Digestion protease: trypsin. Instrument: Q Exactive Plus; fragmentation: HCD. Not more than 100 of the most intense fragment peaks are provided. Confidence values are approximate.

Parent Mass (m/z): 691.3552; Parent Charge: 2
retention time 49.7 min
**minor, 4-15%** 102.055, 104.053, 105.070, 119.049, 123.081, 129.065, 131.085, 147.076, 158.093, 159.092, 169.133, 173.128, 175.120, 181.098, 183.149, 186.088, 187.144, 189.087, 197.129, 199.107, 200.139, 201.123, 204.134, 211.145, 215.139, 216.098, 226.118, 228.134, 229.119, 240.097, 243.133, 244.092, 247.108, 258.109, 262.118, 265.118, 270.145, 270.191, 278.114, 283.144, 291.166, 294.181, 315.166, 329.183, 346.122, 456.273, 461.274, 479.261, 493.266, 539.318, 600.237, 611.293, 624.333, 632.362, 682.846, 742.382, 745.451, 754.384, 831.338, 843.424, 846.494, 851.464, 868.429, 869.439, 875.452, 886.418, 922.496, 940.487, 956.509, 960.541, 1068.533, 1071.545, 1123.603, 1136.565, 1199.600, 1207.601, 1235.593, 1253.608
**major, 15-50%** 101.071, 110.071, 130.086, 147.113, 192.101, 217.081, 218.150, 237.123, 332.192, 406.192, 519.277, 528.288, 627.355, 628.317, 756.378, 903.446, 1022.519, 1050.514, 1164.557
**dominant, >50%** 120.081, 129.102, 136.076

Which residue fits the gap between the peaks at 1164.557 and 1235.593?
The gap is 71.036, which matches alanine (A), residue mass 71.037.

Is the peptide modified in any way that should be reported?
No modifications to list.

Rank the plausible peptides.
* RLWGENFFNAK (prob. 99%)

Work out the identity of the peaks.
147.113 y1 | 218.150 y2 | 332.192 y3 | 479.261 y4 | 270.191 b2 | 456.273 b3 | 756.378 b6 | 903.446 b7 | 1050.514 b8 | 1164.557 b9 | 1235.593 b10 | 129.102 y1-H2O | 130.086 y1-NH3 | 200.139 y2-H2O | 201.123 y2-NH3 | 315.166 y3-NH3 | 886.418 b7-NH3 | 875.452 a7 | 1022.519 a8 | 1136.565 a9 | 1207.601 a10 | 682.846 parent-NH3^2+ | 102.055 imm. E | 120.081 imm. F | 159.092 imm. W

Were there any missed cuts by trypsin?
Number missed: 1, directly after R1.